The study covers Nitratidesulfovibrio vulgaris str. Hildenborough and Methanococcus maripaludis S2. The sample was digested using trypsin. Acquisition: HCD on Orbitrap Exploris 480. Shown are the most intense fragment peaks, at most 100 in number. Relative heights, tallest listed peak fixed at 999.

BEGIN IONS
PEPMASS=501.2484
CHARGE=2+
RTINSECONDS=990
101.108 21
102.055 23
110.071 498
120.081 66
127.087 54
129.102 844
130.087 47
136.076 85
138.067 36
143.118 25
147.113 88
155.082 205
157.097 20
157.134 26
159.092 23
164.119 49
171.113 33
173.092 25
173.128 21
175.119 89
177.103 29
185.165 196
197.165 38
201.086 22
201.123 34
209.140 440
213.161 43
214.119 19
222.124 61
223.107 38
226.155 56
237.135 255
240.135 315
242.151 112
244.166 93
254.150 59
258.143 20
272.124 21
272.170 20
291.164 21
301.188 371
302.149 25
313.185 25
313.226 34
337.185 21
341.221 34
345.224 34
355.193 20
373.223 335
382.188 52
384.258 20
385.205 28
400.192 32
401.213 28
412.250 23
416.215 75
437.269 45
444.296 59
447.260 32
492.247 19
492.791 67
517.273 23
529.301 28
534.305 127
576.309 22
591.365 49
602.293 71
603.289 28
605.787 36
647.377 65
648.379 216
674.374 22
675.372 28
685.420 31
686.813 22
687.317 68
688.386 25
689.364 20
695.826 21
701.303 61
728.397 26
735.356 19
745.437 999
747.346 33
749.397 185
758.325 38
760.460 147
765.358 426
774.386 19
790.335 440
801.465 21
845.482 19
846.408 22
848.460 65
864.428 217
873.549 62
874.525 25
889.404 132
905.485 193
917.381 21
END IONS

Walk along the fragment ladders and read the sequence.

Given a precursor m/z of 501.2484 and a charge of 2+, the neutral mass equals 1000.482 Da.

y fragments, read from the C-terminus, starting with one water and one proton (19.018):
y1 147.113: +128.095 = K
y2 244.166: +97.053 = P
y3 301.188: +57.022 = G
y4 416.215: +115.027 = D
y5 602.293: +186.078 = W
y6 765.358: +163.065 = Y
y7 864.428: +99.070 = V
The last y ion falls 137.06 short of MH+, which corresponds to H

b series from the N-terminal end, starting value H+ (1.007):
b2 237.135: +236.128 = perhaps H + V (order unknown)
b ion 701.303: +464.168 = a gap, left open
b ion 758.325: +57.022 = G
Delta mass, final b ion to full peptide (MH+ minus water): 225.15 = perhaps K + P (order unknown)

Matched to HVYWDGPK, 1000.477 Da calc.

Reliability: secure, 99%
Peak labels: y1 at 147.113, y2 at 244.166, y3 at 301.188, y4 at 416.215, y5 at 602.293, y6 at 765.358, y7 at 864.428, b2 at 237.135, b5 at 701.303, b6 at 758.325, y1-H2O at 129.102, y1-NH3 at 130.087, y2-H2O at 226.155, y6-H2O at 747.346, y7-H2O at 846.408, b3-H2O at 382.188, a2 at 209.140, imm K at 101.108, imm H at 110.071, imm Y at 136.076, imm W at 159.092